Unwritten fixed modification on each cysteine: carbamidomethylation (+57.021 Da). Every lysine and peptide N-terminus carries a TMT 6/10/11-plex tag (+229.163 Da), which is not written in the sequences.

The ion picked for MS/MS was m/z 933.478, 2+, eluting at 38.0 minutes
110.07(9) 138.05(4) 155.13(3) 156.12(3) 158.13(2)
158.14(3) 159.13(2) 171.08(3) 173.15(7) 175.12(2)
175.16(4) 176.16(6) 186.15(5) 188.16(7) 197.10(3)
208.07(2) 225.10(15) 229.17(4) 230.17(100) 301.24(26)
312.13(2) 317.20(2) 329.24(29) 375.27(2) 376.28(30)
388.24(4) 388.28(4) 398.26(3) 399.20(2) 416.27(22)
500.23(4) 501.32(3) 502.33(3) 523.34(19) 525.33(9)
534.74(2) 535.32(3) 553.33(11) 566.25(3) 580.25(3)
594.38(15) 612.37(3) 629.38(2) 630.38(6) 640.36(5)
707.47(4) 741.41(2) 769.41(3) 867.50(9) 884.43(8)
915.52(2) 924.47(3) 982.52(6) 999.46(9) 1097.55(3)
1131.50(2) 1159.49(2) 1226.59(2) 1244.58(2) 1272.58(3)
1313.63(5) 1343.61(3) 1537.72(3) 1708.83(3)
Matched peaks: 376.28 = y_1 +K, 523.34 = y_2 +F, 594.38 = y_3 +A, 707.47 = y_4 +L, 867.50 = y_5 +C, 982.52 = y_6 +D, 1097.55 = y_7 +D, 1226.59 = y_8 +E, 1313.63 = y_9 +S, 1537.72 = y_11 +SH, 329.24 = b_1 +V, 416.27 = b_2 +S, 553.33 = b_3 +H, 640.36 = b_4 +S, 769.41 = b_5 +E, 884.43 = b_6 +D, 999.46 = b_7 +D, 500.23 = b_7^2, 1159.49 = b_8 +C, 580.25 = b_8^2, 1272.58 = b_9 +L, 1343.61 = b_10 +A, 398.26 = b_2-18, 535.32 = b_3-18, 301.24 = a_1, 388.28 = a_2, 525.33 = a_3, 612.37 = a_4, 741.41 = a_5, 1131.50 = a_8, 1244.58 = a_9, 924.47 = p-18^2, 197.10 = internal-SH-28, 225.10 = internal-SH, 312.13 = internal-SHS, 110.07 = imm H, 230.17 = cleaved tag
Peptide call: VSHSEDDCLAFK
Certainty: secure
Formula: C75[13C]8H130N18[15N]2O26S
Explained intensity: 81%
Bond coverage: 11 of 11
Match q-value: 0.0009
Source protein: Complement C3 (C3, P01024)
Stretches of unproven order: none

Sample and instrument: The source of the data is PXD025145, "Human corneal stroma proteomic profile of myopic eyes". The sample was prepared from Homo sapiens. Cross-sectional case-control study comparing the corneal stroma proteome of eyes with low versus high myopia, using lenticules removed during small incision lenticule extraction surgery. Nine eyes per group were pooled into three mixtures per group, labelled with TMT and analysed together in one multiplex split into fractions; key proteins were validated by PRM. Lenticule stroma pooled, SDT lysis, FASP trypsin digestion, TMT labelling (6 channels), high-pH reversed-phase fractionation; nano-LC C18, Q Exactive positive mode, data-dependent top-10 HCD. The protein sample was treated with trypsin for digestion. Fragment spectra were generated by HCD and measured on Q Exactive.